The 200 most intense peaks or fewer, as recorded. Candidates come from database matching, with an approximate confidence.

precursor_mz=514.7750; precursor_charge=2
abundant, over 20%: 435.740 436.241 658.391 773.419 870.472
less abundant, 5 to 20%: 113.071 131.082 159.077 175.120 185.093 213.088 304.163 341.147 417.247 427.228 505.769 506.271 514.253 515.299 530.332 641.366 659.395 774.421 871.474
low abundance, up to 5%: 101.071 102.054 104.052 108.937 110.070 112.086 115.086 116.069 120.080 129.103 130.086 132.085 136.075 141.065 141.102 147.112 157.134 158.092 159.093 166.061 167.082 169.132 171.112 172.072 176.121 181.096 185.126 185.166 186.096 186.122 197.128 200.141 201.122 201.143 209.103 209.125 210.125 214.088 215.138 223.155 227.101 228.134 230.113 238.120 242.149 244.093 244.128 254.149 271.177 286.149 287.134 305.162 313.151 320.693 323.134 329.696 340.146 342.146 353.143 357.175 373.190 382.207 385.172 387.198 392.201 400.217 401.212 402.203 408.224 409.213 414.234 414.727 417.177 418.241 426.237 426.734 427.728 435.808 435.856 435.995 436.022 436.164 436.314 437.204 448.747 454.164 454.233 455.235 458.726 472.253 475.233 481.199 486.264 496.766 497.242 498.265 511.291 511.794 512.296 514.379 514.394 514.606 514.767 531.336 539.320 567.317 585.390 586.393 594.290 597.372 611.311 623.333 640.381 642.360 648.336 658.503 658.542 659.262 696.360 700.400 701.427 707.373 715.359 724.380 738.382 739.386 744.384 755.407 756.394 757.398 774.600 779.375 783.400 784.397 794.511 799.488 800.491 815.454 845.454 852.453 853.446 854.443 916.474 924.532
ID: GTPDQLIER (prob. 99%)
Mods: none; Molecular formula: C43H73N13O16; Monoisotopic mass: 1027.5298 Da; Mass error: +5.5 ppm; Intensity explained: 76%; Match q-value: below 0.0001; Protein match: Toluene tolerance family protein (DVU_1243, Q72CP0); Residues: 188-196; Taxon: Nitratidesulfovibrio vulgaris; Order not fixed by the main ion series: none
Labelled peaks: immonium Q at 101.071 | immonium E at 102.054 | immonium R-NH3 at 112.086 | a2 at 131.082 | a2 isotope at 132.085 | b2-H2O at 141.065 | y1-NH3 at 158.092 | b2 at 159.077 | y1 at 175.120 | y1 isotope at 176.121 | internal-PD-CO at 185.093 | internal-PD-CO isotope at 186.096 | internal-PD at 213.088 | a3 at 228.134 | b3-H2O at 238.120 | internal-QL at 242.149 | internal-DQ at 244.093 | y2-H2O at 286.149 | y2-NH3 at 287.134 | y2 at 304.163 | y5-H2O++ at 320.693 | y5++ at 329.696 | internal-PDQ at 341.147 | b4-H2O at 353.143 | internal-DQL at 357.175 | y3-NH3 at 400.217 | y3 at 417.247 | y7-H2O++ at 426.734 | y7-NH3++ at 427.228 | y7-NH3++ isotope at 427.728 | y7++ at 435.740 | internal-PDQL at 454.233 | internal-PDQL isotope at 455.235 | y8++ at 486.264 | precursor-H2O++ at 505.769 | precursor-H2O++ isotope at 506.271 | y4 at 530.332 | y4 isotope at 531.336 | internal-PDQLI at 567.317 | b6-H2O at 594.290 | y5-H2O at 640.381 | y5-NH3 at 641.366 | y5 at 658.391 | internal-PDQLIE at 696.360 | b7-H2O at 707.373 | y6-H2O at 755.407 | y6-NH3 at 756.394 | y6-NH3 isotope at 757.398 | y6 at 773.419 | y6 isotope at 774.421 | y7-H2O at 852.453 | y7-NH3 at 853.446 | y7-NH3 isotope at 854.443 | y7 at 870.472 | y7 isotope at 871.474

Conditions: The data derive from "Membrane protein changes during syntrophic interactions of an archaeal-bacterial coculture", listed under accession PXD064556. Species in the dataset: Nitratidesulfovibrio vulgaris str. Hildenborough and Methanococcus maripaludis S2. The sample: material: whole cells; medium: CCMA medium, anaerobic, 37 °C; time: stationary phase. Protease used: trypsin. How were the spectra acquired? On Orbitrap Exploris 480, using HCD.